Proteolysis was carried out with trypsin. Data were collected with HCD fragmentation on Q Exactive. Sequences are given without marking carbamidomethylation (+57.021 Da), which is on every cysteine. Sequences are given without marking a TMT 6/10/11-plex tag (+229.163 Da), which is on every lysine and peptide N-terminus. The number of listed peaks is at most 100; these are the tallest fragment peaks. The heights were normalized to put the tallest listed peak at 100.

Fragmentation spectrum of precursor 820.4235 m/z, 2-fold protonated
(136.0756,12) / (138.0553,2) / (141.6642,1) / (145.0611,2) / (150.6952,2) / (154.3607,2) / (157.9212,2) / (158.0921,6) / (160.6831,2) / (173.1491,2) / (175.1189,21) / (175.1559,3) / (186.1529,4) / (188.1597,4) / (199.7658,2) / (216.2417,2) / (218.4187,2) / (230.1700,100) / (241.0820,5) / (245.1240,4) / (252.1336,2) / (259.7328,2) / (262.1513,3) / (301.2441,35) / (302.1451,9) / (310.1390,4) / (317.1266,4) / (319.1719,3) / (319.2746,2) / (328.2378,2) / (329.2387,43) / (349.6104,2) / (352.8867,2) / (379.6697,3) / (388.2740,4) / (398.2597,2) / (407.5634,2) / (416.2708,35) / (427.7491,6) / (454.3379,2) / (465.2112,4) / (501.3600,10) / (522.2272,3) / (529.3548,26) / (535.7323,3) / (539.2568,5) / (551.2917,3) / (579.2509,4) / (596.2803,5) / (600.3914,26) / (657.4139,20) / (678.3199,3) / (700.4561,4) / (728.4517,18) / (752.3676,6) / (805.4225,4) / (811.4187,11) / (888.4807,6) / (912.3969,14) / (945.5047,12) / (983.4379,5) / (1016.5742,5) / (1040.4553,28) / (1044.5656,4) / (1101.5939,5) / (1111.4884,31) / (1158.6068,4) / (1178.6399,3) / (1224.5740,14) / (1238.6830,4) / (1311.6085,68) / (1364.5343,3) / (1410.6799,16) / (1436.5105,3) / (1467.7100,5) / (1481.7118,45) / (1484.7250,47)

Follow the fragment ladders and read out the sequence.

The uncharged mass of the precursor at m/z 820.4235 (2+) is 1638.832 Da.

y-ion series, C-terminus onward, starting at 19.018 (water plus a proton):
y1 175.1189: +156.1011 = R
y2 262.1513: +87.0324 = S
y3 319.1719: +57.0206 = G
y5 539.2568: +220.0849 = possibly G + Y (order not shown)
y6 596.2803: +57.0235 = G
y 752.3676: +156.0873 = possibly R, or G + V (order not shown)
y 912.3969: +160.0293 = C(+57.02)
y 983.4379: +71.0410 = A
y 1040.4553: +57.0174 = G
y 1111.4884: +71.0331 = A
y 1224.5740: +113.0856 = L/I
y 1311.6085: +87.0345 = S
Last y ion to whole peptide (MH+): 328.23 = V with the terminal +229.16

Starting from a proton (1.007), the b series reads from the N-terminus:
b1 329.2387: +328.2314 = V with the terminal +229.16
b2 416.2708: +87.0321 = S
b3 529.3548: +113.0840 = L/I
b4 600.3914: +71.0366 = A
b5 657.4139: +57.0225 = G
b6 728.4517: +71.0378 = A
b7 888.4807: +160.0290 = C(+57.02)
b8 945.5047: +57.0240 = G
b9 1044.5656: +99.0609 = V
b10 1101.5939: +57.0283 = G
b11 1158.6068: +57.0129 = G

From b 1158.6068, y 319.1719 and the neutral mass: 163.07 = Y

We match the spectrum to VSLAGACGVGGYGSR, calculated mass 1638.835 Da. These steps cannot tell L from I.

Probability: 99%
Fragment assignments: 230.1700: tag ion | 1311.6085: y14 | 329.2387: b1 | 301.2441: a1 | 416.2708: b2 | 1111.4884: y12 | 1040.4553: y11 | 529.3548: b3 | 600.3914: b4 | 175.1189: y1 | 657.4139: b5 | 728.4517: b6 | 1224.5740: y13 | 912.3969: y9 | 945.5047: b8 | 136.0756: imm Y | 811.4187: prec-H2O^2 | 501.3600: a3 | 302.1451: y3-NH3 | 158.0921: y1-NH3 | 752.3676: y8 | 888.4807: b7 | 596.2803: y6 | 983.4379: y10 | 1016.5742: a9 | 539.2568: y5 | 1101.5939: b10 | 579.2509: y6-NH3 | 388.2740: a2 | 1158.6068: b11 | 1044.5656: b9 | 465.2112: y4-NH3 | 245.1240: y2-NH3 | 700.4561: a6 | 317.1266: CGV internal | 522.2272: y5-NH3 | 319.1719: y3 | 678.3199: y7-NH3 | 262.1513: y2 | 398.2597: b2-H2O | 145.0611: GS internal